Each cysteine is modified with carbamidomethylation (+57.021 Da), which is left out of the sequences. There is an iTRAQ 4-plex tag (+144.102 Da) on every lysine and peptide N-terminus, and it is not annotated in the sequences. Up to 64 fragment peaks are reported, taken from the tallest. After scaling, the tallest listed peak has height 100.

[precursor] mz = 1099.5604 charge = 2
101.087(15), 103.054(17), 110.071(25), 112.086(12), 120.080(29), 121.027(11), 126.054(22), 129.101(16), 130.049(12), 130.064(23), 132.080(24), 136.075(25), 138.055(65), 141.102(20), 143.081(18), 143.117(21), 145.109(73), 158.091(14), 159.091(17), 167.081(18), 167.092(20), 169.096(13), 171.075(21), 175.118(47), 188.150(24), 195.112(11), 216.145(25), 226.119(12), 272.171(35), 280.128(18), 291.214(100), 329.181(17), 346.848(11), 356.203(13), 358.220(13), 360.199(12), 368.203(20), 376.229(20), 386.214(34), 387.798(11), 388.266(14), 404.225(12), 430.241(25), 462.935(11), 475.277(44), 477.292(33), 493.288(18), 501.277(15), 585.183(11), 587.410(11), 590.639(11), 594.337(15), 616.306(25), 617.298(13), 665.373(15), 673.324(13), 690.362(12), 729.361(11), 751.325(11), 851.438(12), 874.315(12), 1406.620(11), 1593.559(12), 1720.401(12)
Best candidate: ASTPNGYDNGIIWATW(ox)K
Certainty: 75%
Measured neutral mass: 2197.106 Da
Fragment ions: imm. Y = 136.075; intact tag = 145.109; imm. W = 159.091; a1 = 188.150; b1 = 216.145; y1 = 291.214; a3 = 376.229; b3-H2O = 386.214; b3 = 404.225; y2-H2O = 475.277; y2 = 493.288; b4 = 501.277; y3 = 594.337; y4 = 665.373

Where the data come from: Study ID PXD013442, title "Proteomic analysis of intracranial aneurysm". The origin of the sample is Homo sapiens. Proteolytic enzyme: trypsin. The instrument in this experiment was LTQ Orbitrap; ions were fragmented by HCD.